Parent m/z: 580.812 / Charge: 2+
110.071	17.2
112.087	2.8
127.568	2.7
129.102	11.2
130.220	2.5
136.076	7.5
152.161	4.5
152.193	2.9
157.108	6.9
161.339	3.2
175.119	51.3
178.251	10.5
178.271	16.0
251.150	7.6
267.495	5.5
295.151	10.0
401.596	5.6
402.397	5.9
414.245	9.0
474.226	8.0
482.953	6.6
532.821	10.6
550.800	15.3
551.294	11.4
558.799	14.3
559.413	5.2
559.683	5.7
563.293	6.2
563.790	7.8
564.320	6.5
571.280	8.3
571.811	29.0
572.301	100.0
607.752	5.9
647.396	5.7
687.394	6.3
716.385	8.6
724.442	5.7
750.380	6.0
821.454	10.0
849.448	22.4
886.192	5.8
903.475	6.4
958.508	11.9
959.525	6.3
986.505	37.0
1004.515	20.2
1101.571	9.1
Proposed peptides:
* RTSEIYVHR, probability 99%
Modified residues: none
Formula: C50H81N17O15
Calculated monoisotopic mass: 1159.6098 Da
Share of listed intensity explained: 60%
Protein match: ATP-dependent RNA helicase DDX24 (DDX24, Q9GZR7)
Position in protein: 666-674
Neutral mass: 1159.609 Da
Order not shown by the fragments: S3-E4, I5-Y6
Fragment annotation: {"Imm-H": 110.071, "Imm-R-17": 112.087, "Imm-Y": 136.076, "y1-18": 157.108, "y1": 175.119, "y2-17": 295.151, "b4": 474.226, "precursor-18^2+": 571.811, "precursor-17^2+": 572.301, "y5": 687.394, "b6": 750.380, "a7": 821.454, "b7": 849.448, "y7": 903.475, "a8": 958.508, "b8": 986.505, "y8": 1004.515}

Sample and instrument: The sample was taken from Homo sapiens. The sample: clinical group: acute myeloid leukemia; extract: HLA-bound peptides (immunoprecipitation). The workflow contained no protease digestion step. The experiment used HCD for fragmentation.